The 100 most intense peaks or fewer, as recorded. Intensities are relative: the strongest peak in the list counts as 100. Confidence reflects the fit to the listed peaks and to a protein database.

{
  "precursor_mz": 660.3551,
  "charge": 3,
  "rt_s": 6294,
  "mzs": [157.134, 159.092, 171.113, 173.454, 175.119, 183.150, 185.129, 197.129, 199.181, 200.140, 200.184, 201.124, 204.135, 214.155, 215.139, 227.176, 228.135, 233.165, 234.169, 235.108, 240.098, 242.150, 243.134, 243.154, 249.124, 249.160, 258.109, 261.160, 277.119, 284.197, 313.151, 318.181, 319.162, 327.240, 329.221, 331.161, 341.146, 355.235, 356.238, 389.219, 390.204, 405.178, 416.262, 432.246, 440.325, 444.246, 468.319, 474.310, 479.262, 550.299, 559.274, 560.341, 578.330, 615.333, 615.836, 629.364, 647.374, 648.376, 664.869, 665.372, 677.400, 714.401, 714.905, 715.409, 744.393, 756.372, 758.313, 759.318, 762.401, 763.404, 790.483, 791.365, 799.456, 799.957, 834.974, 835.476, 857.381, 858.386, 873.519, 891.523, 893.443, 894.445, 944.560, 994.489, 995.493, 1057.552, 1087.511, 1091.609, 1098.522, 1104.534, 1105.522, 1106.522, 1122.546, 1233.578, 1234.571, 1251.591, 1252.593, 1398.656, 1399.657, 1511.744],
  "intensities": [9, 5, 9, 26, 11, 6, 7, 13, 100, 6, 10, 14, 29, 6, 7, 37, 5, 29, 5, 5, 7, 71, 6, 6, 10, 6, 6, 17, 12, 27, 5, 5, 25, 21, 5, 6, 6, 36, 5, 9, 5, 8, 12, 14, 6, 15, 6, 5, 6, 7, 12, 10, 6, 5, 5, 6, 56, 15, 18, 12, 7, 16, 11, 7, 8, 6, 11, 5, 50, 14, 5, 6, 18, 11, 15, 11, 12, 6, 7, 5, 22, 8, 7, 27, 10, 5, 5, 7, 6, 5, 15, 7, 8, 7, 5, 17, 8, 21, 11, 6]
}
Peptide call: ILGAILFEQTMDSKIDGK
Chance of being right: 0.99
Error: -0.5 ppm
Share of listed intensity explained: 69%
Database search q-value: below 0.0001
Protein: Fructose-bisphosphate aldolase class 1 (fda, Q8RGH3)
Taxon: Fusobacterium nucleatum
Measured neutral mass: 1978.043 Da
Residues whose order the peaks leave open: G17-K18
Annotation: y2 204.14, y3 319.16, y4 432.25, y5 560.34, y6 647.37, y7 762.40, y8 893.44, y9 994.49, y10 1122.55, y11 1251.59, y12 1398.66, y13 1511.74, y13 2+ 756.37, b2 227.18, b3 284.20, b4 355.24, b5 468.32, y6-H2O 629.36, y7-H2O 744.39, y10-H2O 1104.53, y10-NH3 1105.52, y11-H2O 1233.58, a2 199.18, a4 327.24, a5 440.33, AI-CO internal 157.13, LG internal 171.11, AI internal 185.13, LF-CO internal 233.17, EQ-H2O internal 240.10, LGA internal 242.15, FE-CO internal 249.12, EQ internal 258.11, LF internal 261.16, FE internal 277.12, DSK-H2O internal 313.15, SKI internal 329.22, DSK internal 331.16, LFE internal 390.20, FEQ internal 405.18, DSKI internal 444.25, a2 13C 200.18, LF-CO internal 13C 234.17, LGA internal 13C 243.15, b4 13C 356.24, y6 13C 648.38, y7 13C 763.40, y8 13C 894.45, y9 13C 995.49, y10-NH3 13C 1106.52, y11-H2O 13C 1234.57, y11 13C 1252.59, y12 13C 1399.66

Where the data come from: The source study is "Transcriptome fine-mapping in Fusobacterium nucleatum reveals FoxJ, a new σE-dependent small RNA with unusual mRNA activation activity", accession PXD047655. The sample analysed here came from Fusobacterium nucleatum subsp. nucleatum ATCC 23726. Experimental condition: strain: ATCC 23726; material: cells; genome: NZ_CP028109.1. The proteins were cleaved with trypsin. Instrument: Orbitrap Fusion, HCD.